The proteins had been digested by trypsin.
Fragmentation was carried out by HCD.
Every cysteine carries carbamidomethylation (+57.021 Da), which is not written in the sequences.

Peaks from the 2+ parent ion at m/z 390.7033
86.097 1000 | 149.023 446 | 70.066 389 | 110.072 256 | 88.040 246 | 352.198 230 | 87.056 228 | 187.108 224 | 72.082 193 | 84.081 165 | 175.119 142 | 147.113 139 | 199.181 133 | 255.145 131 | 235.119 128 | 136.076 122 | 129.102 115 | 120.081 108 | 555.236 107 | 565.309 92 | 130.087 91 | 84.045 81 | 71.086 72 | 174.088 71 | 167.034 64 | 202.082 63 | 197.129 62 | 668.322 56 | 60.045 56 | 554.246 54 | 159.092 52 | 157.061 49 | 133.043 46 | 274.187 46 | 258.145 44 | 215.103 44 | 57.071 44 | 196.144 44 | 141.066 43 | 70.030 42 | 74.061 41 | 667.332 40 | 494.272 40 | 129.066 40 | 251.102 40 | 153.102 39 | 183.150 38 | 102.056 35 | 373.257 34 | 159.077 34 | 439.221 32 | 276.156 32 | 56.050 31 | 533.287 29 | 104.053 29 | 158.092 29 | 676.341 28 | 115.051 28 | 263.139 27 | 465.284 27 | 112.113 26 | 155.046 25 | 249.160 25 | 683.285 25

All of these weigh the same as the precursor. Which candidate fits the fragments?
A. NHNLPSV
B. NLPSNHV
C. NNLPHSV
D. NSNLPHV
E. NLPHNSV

NSNLPHV, listed as D.

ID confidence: strong, 95%
Annotated peaks:
mz,ion
60.045,imm. S
70.066,imm. P
72.082,imm. V
86.097,imm. L/I
87.056,a_1
110.072,imm. H
174.088,a_2
202.082,b_2
255.145,y_2
352.198,y_3
465.284,y_4